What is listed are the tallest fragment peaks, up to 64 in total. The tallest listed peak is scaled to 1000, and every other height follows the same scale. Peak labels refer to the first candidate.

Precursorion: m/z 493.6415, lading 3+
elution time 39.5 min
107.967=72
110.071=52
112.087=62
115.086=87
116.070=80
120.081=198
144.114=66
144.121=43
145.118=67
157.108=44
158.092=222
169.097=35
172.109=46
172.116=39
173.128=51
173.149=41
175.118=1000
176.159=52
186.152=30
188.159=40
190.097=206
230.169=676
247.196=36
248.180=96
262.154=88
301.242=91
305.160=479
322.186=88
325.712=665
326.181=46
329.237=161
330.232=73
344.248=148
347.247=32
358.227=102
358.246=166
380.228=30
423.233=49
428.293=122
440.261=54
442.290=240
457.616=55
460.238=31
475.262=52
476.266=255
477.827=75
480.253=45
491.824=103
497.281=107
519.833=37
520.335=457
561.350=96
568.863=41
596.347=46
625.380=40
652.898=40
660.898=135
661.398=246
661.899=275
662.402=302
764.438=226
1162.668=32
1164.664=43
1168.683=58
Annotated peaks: [(112.087, "imm(R-NH3)"), (157.108, "y1-H2O"), (158.092, "y1-NH3"), (172.109, "y3++"), (175.118, "y1"), (230.169, "cleaved tag"), (326.181, "y3-NH3"), (330.232, "a1"), (358.227, "b1"), (358.246, "b2++"), (423.233, "y4-NH3"), (440.261, "y4"), (442.290, "b4++"), (480.253, "y5-NH3"), (491.824, "b5++"), (497.281, "y5"), (520.335, "b6++"), (561.350, "y9++"), (568.863, "b7++"), (596.347, "y6"), (764.438, "y8")]
Hits:
- (tmt)-QK(tmt)PAVGPPAR | 99%
Chemical formula: C61[13C]8H117N17[15N]2O16; Mass error: -7.3 ppm; Intensity explained: 44%; Backbone bonds with an ion: 7 of 9; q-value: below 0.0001; Source protein: Tudor domain-containing protein 3 (Tdrd3, Q91W18); Location: 329-338; Neutral mass: 1477.903 Da; Order not shown by the fragments: P3-A4, P8-A9

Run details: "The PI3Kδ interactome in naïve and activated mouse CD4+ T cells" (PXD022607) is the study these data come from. Species sampled: Mus musculus. Sample conditions: material: CD4+ T cell blasts; extract: streptavidin affinity purification; mixed: p110δ-AviTag vs control pull-down, unstimulated vs TCR-stimulated. Proteins were subjected to digestion with trypsin. Setup: Q Exactive Plus, HCD.